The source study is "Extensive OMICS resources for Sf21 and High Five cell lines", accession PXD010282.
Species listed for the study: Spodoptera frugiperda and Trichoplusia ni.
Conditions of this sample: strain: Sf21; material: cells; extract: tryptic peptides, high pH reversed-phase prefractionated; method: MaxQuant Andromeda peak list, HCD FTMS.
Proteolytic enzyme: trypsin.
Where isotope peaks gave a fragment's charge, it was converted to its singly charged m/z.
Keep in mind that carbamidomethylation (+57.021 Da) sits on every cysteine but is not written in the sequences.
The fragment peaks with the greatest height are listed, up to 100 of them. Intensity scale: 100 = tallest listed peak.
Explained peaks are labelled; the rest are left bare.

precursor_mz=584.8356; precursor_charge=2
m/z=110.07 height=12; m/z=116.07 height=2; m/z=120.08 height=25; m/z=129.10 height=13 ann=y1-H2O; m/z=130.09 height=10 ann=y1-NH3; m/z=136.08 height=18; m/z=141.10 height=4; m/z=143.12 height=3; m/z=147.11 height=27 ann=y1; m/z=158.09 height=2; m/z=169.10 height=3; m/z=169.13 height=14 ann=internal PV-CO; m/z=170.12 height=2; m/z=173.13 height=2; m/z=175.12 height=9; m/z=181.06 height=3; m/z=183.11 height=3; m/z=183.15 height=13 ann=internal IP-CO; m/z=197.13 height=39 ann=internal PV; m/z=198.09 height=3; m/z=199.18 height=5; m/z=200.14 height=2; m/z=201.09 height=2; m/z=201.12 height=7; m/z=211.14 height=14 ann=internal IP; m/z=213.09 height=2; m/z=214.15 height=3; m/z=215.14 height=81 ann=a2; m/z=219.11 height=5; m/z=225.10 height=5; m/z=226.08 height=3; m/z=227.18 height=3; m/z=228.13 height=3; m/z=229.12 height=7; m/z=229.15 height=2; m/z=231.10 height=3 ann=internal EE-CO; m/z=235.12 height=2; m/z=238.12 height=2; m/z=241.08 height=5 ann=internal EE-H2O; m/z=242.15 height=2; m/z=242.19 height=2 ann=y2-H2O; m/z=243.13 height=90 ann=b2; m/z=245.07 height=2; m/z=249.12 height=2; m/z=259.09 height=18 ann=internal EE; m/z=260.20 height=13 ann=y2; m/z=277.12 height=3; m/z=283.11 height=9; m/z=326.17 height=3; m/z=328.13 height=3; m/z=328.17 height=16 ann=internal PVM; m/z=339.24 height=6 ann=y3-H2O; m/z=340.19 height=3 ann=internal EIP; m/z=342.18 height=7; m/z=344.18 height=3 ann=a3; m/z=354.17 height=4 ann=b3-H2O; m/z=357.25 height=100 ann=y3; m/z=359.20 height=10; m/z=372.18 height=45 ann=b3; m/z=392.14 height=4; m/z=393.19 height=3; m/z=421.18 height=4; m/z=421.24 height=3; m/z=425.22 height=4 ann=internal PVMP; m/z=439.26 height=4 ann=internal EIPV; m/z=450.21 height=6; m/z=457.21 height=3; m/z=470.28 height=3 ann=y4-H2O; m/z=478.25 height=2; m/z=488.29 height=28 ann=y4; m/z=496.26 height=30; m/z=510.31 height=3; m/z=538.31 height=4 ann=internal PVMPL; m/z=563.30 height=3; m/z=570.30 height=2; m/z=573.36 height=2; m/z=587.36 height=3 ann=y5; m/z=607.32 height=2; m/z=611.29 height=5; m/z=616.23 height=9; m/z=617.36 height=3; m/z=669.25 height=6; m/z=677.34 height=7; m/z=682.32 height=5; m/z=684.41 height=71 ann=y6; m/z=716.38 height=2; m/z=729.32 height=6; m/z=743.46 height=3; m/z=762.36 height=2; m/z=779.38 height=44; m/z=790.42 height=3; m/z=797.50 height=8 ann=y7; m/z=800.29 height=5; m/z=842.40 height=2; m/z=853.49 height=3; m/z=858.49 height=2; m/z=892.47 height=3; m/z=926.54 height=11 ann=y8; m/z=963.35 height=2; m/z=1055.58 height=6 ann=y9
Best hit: IEEIPVMPLK
Reliability: 99%
Modifications: none | Precursor error: -0.6 ppm | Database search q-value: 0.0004